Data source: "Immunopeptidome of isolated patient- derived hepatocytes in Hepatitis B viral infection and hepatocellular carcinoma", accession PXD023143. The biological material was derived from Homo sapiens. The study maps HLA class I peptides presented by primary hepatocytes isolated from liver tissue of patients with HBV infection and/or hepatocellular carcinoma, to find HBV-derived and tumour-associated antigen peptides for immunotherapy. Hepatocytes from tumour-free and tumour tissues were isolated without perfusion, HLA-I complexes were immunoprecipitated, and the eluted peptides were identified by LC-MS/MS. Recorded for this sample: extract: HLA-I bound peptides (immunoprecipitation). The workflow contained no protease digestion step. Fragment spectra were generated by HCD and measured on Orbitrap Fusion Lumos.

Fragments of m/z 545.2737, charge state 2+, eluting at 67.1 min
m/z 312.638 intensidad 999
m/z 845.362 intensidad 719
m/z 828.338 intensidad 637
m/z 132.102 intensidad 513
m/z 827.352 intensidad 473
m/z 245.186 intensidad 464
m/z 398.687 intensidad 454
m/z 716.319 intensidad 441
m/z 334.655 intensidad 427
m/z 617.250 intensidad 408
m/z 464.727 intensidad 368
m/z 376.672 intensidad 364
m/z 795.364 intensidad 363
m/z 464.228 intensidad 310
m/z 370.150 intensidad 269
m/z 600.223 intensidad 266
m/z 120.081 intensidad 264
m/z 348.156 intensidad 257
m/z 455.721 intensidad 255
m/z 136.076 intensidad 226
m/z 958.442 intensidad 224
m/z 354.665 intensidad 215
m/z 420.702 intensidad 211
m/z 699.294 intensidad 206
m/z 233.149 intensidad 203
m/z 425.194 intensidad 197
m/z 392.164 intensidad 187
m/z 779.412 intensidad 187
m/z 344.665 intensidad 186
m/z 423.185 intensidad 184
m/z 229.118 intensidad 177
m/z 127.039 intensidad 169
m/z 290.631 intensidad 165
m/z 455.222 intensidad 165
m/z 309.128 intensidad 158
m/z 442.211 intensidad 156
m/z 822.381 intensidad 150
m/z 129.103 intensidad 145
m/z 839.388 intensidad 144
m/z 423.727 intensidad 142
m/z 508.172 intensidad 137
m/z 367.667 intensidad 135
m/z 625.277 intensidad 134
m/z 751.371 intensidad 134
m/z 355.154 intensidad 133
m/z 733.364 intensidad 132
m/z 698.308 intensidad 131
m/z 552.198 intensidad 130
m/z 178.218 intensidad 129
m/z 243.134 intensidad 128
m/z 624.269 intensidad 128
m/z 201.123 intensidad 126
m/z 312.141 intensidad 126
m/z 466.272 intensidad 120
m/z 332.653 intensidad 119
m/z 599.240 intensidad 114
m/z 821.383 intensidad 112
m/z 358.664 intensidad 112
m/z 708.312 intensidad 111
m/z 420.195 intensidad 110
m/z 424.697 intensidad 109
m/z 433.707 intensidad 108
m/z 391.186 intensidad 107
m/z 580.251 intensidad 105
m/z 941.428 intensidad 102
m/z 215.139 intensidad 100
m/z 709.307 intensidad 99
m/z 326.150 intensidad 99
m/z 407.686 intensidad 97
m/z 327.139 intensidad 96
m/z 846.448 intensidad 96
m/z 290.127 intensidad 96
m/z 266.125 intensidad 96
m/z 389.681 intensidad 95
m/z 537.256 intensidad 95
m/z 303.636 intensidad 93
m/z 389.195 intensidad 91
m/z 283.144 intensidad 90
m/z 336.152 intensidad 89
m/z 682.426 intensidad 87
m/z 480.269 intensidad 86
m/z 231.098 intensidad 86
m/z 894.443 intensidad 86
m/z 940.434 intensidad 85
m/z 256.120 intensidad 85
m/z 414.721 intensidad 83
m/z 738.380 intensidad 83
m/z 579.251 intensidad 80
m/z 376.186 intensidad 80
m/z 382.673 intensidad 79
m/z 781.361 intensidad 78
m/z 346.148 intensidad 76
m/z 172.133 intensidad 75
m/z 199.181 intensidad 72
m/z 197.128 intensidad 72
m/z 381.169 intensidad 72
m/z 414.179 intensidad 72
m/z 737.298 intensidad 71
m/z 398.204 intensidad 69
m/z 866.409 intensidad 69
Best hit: QHFGM[Oxidation]VELL
Confidence: 99%
Modified residues: oxidation on M5
Precursor mass error: +0.3 ppm
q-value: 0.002
From protein: Dystonin (DST, Q03001)
Position in protein: 5006-5014
Species: Homo sapiens
Neutral mass: 1088.533 Da
Order taken from the database: Q1-H2, F3-M5
Ions assigned:
120.081 → imm(F)
132.102 → y1+
245.186 → y2+
266.125 → b2+
309.128 → b5++
358.664 → b6++
414.179 → b7-H2O++
423.185 → b7++
599.240 → b5-H2O+
600.223 → b5-NH3+
617.250 → b5+
698.308 → b6-H2O+
699.294 → b6-NH3+
716.319 → b6+
781.361 → b7-CH4SO+
827.352 → b7-H2O+
828.338 → b7-NH3+
845.362 → b7+
894.443 → b8-CH4SO+
940.434 → b8-H2O+
941.428 → b8-NH3+
958.442 → b8+